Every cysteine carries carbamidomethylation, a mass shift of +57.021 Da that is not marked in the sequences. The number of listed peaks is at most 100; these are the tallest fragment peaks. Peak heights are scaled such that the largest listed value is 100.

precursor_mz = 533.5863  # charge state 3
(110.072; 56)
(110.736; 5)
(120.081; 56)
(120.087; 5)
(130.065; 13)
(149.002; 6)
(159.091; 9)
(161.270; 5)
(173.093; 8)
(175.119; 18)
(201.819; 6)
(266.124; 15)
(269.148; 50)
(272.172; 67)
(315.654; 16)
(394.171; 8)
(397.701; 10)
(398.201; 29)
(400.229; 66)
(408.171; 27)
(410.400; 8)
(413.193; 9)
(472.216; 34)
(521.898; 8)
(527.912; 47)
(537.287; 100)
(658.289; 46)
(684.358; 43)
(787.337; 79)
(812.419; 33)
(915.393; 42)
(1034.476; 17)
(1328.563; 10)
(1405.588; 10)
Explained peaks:
175.119  y1
272.172  y2
400.229  y3
537.287  y4
269.148  y4^2
684.358  y5
812.419  y6
472.216  b4
658.289  b5
787.337  b6
394.171  b6^2
915.393  b7
398.201  y6-NH3^2
173.093  a2
527.912  prec-NH3^3
266.124  HQ internal
413.193  QFH internal
110.072  imm H
120.081  imm F
159.091  imm W
Suggested sequence: AERDWEQFHQPR
Certainty: 99%
Alternatives: none in contention
Mods: none
Theoretical neutral mass: 1597.7386 Da
Share of listed intensity explained: 85%
Protein: dCTP pyrophosphatase 1 (DCTPP1, Q9H773)
Residues: 43-54
Stretches of unproven order: A1-D4

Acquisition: The biological material was derived from Homo sapiens. The spectra were recorded with HCD fragmentation.